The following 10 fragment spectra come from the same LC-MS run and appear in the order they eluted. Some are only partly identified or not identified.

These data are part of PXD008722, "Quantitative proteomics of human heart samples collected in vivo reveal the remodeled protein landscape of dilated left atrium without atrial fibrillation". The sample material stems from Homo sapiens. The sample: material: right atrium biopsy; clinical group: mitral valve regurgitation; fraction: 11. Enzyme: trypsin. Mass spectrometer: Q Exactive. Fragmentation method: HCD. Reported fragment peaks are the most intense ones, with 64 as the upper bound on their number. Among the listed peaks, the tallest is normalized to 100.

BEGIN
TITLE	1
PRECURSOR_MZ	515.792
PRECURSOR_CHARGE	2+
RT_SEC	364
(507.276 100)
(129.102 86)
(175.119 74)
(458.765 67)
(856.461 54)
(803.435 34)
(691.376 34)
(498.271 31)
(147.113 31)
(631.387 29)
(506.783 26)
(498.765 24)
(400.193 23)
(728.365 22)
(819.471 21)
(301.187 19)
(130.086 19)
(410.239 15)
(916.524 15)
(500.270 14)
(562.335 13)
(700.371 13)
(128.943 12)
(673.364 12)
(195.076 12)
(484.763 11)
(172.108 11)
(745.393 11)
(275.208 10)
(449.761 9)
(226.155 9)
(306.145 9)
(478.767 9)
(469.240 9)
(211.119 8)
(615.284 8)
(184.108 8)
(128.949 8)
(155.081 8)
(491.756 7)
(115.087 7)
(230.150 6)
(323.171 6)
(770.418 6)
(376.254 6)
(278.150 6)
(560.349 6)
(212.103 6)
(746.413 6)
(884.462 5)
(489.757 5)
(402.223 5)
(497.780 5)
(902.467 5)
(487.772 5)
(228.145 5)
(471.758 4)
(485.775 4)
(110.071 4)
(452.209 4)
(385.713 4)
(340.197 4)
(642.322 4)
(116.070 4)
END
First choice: GR(+14.02)GDASGLKR
Confidence: probable
Fragment ions: 175.119 is y1 +R; 560.349 is y5; 631.387 is y6 +A; 746.413 is y7 +D; 803.435 is y8 +G; 402.223 is y8 2+; 228.145 is b2 +GR(+14.02); 400.193 is b4 +GD; 615.284 is b7 +ASG; 728.365 is b8 +L; 856.461 is b9 +K; 478.767 is y9-NH3 2+; 211.119 is b2-NH3; 700.371 is a8; 506.783 is precursor-H2O 2+; 507.276 is precursor-NH3 2+
Likely also present: NPKEWTKK, 2+, precursor 515.79. Ions: 147.113 is y1; 212.103 is b2; 275.208 is y2; 340.197 is b3; 376.254 is y3; 469.240 is b4; 562.335 is y4; 691.376 is y5; 819.471 is y6; 884.462 is b7; 916.524 is y7

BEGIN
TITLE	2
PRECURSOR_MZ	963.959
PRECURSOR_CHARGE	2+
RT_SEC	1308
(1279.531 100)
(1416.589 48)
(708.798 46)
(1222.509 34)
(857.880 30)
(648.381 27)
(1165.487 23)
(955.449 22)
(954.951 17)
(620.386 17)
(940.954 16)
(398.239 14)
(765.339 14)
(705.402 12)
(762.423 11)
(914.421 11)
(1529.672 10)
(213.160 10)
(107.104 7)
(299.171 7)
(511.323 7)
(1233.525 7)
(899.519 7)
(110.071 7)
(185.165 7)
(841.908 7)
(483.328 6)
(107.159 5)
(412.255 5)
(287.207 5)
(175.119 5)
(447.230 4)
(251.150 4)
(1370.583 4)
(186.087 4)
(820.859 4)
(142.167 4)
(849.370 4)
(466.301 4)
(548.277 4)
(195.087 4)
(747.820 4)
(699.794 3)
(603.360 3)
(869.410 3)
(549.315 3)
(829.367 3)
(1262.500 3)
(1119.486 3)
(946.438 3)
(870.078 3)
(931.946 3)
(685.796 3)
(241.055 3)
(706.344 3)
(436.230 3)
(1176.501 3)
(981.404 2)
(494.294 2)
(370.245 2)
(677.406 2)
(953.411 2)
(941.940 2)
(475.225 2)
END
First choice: VLGQLHGGPSS(+27.99)C(+57.02)SATGTNR
Confidence: uncertain
Next best: VLGQLHGGPS(+27.99)SC(+57.02)SATGTNR (uncertain)
Fragment ions (top candidate): 175.119 is y1 +R; 447.230 is y4 +GTN; 548.277 is y5 +T; 706.344 is y7 +SA; 981.404 is y9 +S(+27.99)C(+57.02); 1165.487 is y11 +PS; 1222.509 is y12 +G; 1279.531 is y13 +G; 1416.589 is y14 +H; 708.798 is y14 2+; 1529.672 is y15 +L; 765.339 is y15 2+; 829.367 is y16 2+ +Q; 857.880 is y17 2+ +G; 914.421 is y18 2+ +L; 213.160 is b2 +VL; 398.239 is b4 +GQ; 511.323 is b5 +L; 648.381 is b6 +H; 705.402 is b7 +G; 762.423 is b8 +G; 1262.500 is y13-NH3; 699.794 is y14-H2O 2+; 820.859 is y16-NH3 2+; 849.370 is y17-NH3 2+; 494.294 is b5-NH3; 185.165 is a2; 370.245 is a4; 483.328 is a5; 620.386 is a6; 677.406 is a7; 954.951 is precursor-H2O 2+; 955.449 is precursor-NH3 2+; 186.087 is int(GQ); 195.087 is int(HG); 251.150 is int(LH); 299.171 is int(LGQ); 412.255 is int(LGQL); 436.230 is int(GQLH); 110.071 is Imm-H

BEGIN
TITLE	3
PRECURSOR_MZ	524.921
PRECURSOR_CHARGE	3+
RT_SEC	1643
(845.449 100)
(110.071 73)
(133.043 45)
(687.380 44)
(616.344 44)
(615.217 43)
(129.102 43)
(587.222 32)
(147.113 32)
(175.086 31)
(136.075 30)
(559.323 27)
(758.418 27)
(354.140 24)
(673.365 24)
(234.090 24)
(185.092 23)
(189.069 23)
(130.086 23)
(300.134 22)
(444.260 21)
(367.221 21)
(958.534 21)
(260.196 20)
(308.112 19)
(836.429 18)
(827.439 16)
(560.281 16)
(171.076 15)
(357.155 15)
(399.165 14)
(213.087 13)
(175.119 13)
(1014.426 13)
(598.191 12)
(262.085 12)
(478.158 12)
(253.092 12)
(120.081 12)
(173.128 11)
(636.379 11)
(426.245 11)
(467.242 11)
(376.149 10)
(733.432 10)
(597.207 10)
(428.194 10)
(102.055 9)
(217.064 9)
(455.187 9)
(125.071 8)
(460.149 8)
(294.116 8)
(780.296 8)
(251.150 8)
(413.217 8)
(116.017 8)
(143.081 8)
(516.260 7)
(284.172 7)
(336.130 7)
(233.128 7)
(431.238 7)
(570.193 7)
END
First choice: C(+57.02)TTDHISAAGPW(+15.99)LK
Confidence: favoured
Next best: C(+57.02)TTDHISAAGP(+15.99)WLK (outside chance)
Fragment ions (top candidate): 147.113 is y1 +K; 260.196 is y2 +L; 559.323 is y4 +PW(+15.99); 616.344 is y5 +G; 687.380 is y6 +A; 758.418 is y7 +A; 845.449 is y8 +S; 958.534 is y9 +I; 262.085 is b2 +C(+57.02)T; 478.158 is b4 +TD; 615.217 is b5 +H; 308.112 is b5 2+; 1014.426 is b10; 129.102 is y1-H2O; 130.086 is y1-NH3; 444.260 is y3-H2O; 827.439 is y8-H2O; 460.149 is b4-H2O; 597.207 is b5-H2O; 399.165 is b7-H2O 2+; 133.043 is a1; 234.090 is a2; 587.222 is a5; 143.081 is int(AA); 251.150 is int(HI); 253.092 is int(DH); 300.134 is int(PW(+15.99)); 336.130 is int(TDH-H2O); 354.140 is int(TDH); 357.155 is int(GPW(+15.99)); 413.217 is int(PW(+15.99)L); 428.194 is int(AGPW(+15.99)); 455.187 is int(TTDH); 110.071 is Imm-H

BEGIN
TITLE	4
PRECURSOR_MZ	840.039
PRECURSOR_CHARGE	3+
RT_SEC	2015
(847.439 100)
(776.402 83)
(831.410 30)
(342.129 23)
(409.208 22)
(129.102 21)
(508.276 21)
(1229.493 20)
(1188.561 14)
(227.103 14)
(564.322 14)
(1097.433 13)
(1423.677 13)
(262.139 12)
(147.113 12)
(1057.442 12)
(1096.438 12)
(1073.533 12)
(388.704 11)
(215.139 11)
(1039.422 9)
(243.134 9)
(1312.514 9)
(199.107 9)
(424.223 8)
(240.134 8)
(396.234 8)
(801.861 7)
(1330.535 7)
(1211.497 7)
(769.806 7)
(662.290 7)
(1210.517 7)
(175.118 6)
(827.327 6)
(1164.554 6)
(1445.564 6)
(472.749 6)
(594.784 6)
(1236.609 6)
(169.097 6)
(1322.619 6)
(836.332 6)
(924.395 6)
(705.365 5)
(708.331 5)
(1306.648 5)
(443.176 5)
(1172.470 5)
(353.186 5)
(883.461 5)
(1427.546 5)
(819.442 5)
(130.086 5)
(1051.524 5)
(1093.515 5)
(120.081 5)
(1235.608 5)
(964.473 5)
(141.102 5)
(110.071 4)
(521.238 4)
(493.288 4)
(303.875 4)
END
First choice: APARPAPDAPEDTGDSDEW(+31.99)VFDK
Confidence: probable
Fragment ions: 147.113 is y1 +K; 262.139 is y2 +D; 409.208 is y3 +F; 508.276 is y4 +V; 1057.442 is y8; 1172.470 is y9 +D; 1229.493 is y10 +G; 1330.535 is y11 +T; 1445.564 is y12 +D; 836.332 is y14 2+ +PE; 169.097 is b2 +AP; 240.134 is b3 +A; 396.234 is b4 +R; 493.288 is b5 +P; 564.322 is b6 +A; 776.402 is b8 +PD; 388.704 is b8 2+; 847.439 is b9 +A; 424.223 is b9 2+; 472.749 is b10 2+ +P; 1073.533 is b11 +E; 1188.561 is b12 +D; 594.784 is b12 2+; 129.102 is y1-H2O; 130.086 is y1-NH3; 708.331 is y5-H2O; 1427.546 is y12-H2O; 827.327 is y14-H2O 2+; 141.102 is a2; 819.442 is a9; 199.107 is int(PE-CO); 227.103 is int(PE); 342.129 is int(PED); 443.176 is int(PEDT); 120.081 is Imm-F

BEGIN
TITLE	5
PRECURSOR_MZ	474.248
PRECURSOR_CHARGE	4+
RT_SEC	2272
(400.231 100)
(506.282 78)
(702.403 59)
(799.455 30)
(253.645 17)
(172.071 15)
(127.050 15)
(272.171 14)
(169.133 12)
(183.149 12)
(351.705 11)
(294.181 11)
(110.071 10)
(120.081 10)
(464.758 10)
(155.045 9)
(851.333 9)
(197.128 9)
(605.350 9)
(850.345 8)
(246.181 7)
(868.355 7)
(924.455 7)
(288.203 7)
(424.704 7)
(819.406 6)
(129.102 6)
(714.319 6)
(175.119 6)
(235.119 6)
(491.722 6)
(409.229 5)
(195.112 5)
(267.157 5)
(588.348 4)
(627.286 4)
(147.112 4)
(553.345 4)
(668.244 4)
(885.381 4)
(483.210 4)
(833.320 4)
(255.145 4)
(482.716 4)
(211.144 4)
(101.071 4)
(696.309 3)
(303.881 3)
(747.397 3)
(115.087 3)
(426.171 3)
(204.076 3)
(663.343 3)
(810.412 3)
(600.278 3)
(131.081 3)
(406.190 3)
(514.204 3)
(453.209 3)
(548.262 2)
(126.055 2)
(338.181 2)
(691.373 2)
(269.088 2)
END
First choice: GNNFN(+0.98)HISPIPPVPHPR
Confidence: uncertain
Next best: GNN(+0.98)FNHISPIPPVPHPR (uncertain)
Fragment ions (top candidate): 175.119 is y1 +R; 272.171 is y2 +P; 409.229 is y3 +H; 506.282 is y4 +P; 253.645 is y4 2+; 605.350 is y5 +V; 702.403 is y6 +P; 351.705 is y6 2+; 799.455 is y7 +P; 400.231 is y7 2+; 267.157 is y7 3+; 172.071 is b2 +GN; 885.381 is b8; 491.722 is b9 2+ +P; 548.262 is b10 2+ +I; 255.145 is y2-NH3; 155.045 is b2-NH3; 269.088 is b3-NH3; 668.244 is b6-NH3; 868.355 is b8-NH3; 482.716 is b9-H2O 2+; 483.210 is b9-NH3 2+; 169.133 is int(PV-CO); 183.149 is int(PI-CO); 195.112 is int(PP); 197.128 is int(PV); 211.144 is int(PI); 235.119 is int(PH); 294.181 is int(PPV); 338.181 is int(HIS); 453.209 is int(N(+0.98)HIS); 514.204 is int(NFN(+0.98)H); 110.071 is Imm-H; 120.081 is Imm-F

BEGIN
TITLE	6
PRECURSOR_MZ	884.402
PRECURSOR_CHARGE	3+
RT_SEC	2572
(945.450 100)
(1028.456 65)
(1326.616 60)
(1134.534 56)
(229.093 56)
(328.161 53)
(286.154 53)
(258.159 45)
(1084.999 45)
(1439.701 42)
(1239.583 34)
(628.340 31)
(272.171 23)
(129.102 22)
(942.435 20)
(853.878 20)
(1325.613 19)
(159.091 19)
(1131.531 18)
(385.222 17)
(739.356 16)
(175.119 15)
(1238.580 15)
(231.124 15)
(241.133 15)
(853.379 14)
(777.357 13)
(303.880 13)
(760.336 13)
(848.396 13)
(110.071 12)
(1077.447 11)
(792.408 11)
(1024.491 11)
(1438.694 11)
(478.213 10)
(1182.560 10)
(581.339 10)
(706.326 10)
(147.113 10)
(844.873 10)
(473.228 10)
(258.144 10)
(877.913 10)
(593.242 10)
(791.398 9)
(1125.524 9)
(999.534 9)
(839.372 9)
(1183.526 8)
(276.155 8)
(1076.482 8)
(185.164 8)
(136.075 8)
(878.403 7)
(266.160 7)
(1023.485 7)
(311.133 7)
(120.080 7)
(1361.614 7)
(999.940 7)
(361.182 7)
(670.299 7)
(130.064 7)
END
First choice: KHC(+57.02)EALKDFC(+57.02)TEWPAALDSDEK selected as M+1
Confidence: secure
Fragment ions: 147.113 is y1 +K; 276.155 is y2 +E; 478.213 is y4 +SD; 593.242 is y5 +D; 706.326 is y6 +L; 777.357 is y7 +A; 848.396 is y8 +A; 945.450 is y9 +P; 473.228 is y9 2+; 1131.531 is y10 +W; 1361.614 is y12 +TE; 266.160 is b2 +KH; 739.356 is b6; 760.336 is b12 2+; 853.379 is b13 2+ +W; 129.102 is y1-H2O; 258.144 is y2-H2O; 110.071 is Imm-H; 120.080 is Imm-F; 159.091 is Imm-W; 853.878 is b13 2+ M+1

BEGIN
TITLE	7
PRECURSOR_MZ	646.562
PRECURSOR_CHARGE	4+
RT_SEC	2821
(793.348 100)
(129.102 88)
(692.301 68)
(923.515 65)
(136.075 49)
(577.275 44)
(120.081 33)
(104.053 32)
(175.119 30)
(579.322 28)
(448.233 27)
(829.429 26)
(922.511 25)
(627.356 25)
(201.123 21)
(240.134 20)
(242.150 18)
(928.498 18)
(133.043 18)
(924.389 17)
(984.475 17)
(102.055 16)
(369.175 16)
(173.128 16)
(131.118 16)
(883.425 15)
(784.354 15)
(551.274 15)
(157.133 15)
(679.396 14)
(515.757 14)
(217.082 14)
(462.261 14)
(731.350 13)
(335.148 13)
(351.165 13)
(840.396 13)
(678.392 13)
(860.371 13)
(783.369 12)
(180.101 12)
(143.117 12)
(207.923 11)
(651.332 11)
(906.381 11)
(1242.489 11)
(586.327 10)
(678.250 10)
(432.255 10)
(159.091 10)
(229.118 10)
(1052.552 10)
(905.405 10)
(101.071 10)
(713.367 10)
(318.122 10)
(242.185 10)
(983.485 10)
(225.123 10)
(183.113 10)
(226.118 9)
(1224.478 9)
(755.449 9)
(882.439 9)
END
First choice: IKEVTEEVANKVSC(+57.02)AMTDEIC(+57.02)R selected as M+1
Confidence: secure
Fragment ions: 175.119 is y1 +R; 335.148 is y2 +C(+57.02); 448.233 is y3 +I; 577.275 is y4 +E; 692.301 is y5 +D; 793.348 is y6 +T; 924.389 is y7 +M; 1242.489 is y10 +SC(+57.02)A; 242.185 is b2 +IK; 829.429 is b7; 928.498 is b8 +V; 318.122 is y2-NH3; 906.381 is y7-H2O; 1224.478 is y10-H2O; 102.055 is Imm-E; 104.053 is Imm-M; 133.043 is Imm-C(cam)

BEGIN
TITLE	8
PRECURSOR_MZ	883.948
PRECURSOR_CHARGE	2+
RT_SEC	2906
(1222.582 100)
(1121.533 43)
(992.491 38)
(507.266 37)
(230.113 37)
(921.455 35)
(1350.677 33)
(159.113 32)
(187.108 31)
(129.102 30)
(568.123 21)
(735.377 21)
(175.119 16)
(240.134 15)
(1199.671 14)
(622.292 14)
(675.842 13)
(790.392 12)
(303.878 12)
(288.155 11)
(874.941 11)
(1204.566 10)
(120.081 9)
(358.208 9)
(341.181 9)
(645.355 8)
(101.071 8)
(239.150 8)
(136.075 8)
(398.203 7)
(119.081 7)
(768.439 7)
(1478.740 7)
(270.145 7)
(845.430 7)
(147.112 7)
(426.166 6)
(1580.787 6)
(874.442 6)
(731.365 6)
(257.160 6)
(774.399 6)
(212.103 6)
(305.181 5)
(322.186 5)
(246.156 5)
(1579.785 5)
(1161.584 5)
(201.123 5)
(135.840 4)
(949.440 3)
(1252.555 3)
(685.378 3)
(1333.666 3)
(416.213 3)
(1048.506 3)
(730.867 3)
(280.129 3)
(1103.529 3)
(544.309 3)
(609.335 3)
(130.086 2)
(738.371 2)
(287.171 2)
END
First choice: SVTQKTEAWLDNFAR selected as M+1
Confidence: secure
Fragment ions: 175.119 is y1 +R; 246.156 is y2 +A; 507.266 is y4 +NF; 622.292 is y5 +D; 735.377 is y6 +L; 921.455 is y7 +W; 992.491 is y8 +A; 1121.533 is y9 +E; 1222.582 is y10 +T; 1350.677 is y11 +K; 675.842 is y11 2+; 1478.740 is y12 +Q; 1579.785 is y13 +T; 790.392 is y13 2+; 187.108 is b2 +SV; 288.155 is b3 +T; 416.213 is b4 +Q; 544.309 is b5 +K; 645.355 is b6 +T; 774.399 is b7 +E; 845.430 is b8 +A; 1103.529 is y9-H2O; 1204.566 is y10-H2O; 730.867 is y12-H2O 2+; 731.365 is y12-NH3 2+; 270.145 is b3-H2O; 398.203 is b4-H2O; 159.113 is a2; 874.442 is precursor-H2O 2+; 201.123 is int(VT); 212.103 is int(TQ-H2O); 230.113 is int(TQ); 257.160 is int(QK); 358.208 is int(TQK); 101.071 is Imm-Q; 120.081 is Imm-F; 874.941 is precursor-H2O 2+ M+1; 1580.787 is y13 M+1

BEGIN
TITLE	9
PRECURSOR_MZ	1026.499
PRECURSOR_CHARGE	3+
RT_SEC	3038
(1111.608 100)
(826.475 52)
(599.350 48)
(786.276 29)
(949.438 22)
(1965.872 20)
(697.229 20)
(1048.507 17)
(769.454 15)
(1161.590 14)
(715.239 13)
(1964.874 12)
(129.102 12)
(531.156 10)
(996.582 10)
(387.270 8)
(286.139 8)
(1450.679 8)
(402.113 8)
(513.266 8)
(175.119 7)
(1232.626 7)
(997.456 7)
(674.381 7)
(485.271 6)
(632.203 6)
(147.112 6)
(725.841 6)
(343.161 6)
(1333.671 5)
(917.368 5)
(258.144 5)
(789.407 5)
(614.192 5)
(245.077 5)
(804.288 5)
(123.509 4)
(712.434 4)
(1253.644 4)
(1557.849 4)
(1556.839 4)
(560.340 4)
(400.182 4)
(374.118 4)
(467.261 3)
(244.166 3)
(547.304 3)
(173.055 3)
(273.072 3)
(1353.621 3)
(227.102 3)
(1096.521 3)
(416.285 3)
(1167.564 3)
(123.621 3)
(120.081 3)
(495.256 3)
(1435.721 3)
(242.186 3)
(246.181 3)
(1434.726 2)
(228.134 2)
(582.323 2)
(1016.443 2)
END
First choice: LKLSPEWGAAEAPEFPGEAVSEDEYKAR selected as M+1
Confidence: probable
Fragment ions: 175.119 is y1 +R; 997.456 is y8; 1096.521 is y9 +V; 1167.564 is y10 +A; 1353.621 is y12 +GE; 1450.679 is y13 +P; 725.841 is y13 2+; 242.186 is b2 +LK; 1253.644 is b12; 1333.671 is b13-NH3; 120.081 is Imm-F

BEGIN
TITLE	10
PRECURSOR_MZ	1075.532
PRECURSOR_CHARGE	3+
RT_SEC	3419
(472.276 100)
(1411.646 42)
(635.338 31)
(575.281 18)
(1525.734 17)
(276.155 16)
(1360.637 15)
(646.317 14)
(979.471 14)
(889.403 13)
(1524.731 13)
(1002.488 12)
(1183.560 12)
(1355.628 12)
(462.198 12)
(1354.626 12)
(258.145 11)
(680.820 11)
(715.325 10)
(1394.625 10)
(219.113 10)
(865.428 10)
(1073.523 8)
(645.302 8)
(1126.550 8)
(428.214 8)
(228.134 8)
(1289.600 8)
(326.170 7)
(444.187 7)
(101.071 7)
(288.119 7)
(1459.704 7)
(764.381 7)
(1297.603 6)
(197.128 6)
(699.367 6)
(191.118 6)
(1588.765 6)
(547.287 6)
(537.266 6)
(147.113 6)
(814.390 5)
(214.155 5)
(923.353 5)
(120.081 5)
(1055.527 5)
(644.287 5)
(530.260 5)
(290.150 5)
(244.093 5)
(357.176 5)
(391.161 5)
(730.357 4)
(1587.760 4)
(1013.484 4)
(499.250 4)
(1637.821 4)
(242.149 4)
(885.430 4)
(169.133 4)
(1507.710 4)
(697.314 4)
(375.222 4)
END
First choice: AFAGDIAN(+0.98)QLATDAVQILGGNGFNTEYPVEK
Confidence: uncertain
Next best: AFAGDIANQ(+0.98)LATDAVQILGGNGFNTEYPVEK (uncertain)
Fragment ions (top candidate): 147.113 is y1 +K; 276.155 is y2 +E; 375.222 is y3 +V; 472.276 is y4 +P; 635.338 is y5 +Y; 764.381 is y6 +E; 865.428 is y7 +T; 979.471 is y8 +N; 1126.550 is y9 +F; 1183.560 is y10 +G; 1297.603 is y11 +N; 1354.626 is y12 +G; 1411.646 is y13 +G; 1524.731 is y14 +L; 1637.821 is y15 +I; 219.113 is b2 +AF; 290.150 is b3 +A; 462.198 is b5 +GD; 575.281 is b6 +I; 646.317 is b7 +A; 889.403 is b9 +N(+0.98)Q; 1002.488 is b10 +L; 1073.523 is b11 +A; 1289.600 is b13 +TD; 1360.637 is b14 +A; 1459.704 is b15 +V; 1587.760 is b16 +Q; 258.145 is y2-H2O; 1394.625 is y13-NH3; 1507.710 is y14-NH3; 444.187 is b5-H2O; 191.118 is a2; 547.287 is a6; 169.133 is int(PV-CO); 197.128 is int(PV); 214.155 is int(QL-CO); 228.134 is int(VQ); 242.149 is int(QL); 244.093 is int(N(+0.98)Q); 288.119 is int(ATD); 326.170 is int(PVE); 357.176 is int(N(+0.98)QL); 391.161 is int(FAGD); 428.214 is int(IAN(+0.98)Q); 101.071 is Imm-Q; 120.081 is Imm-F; 1355.628 is y12 M+1; 1525.734 is y14 M+1; 1588.765 is b16 M+1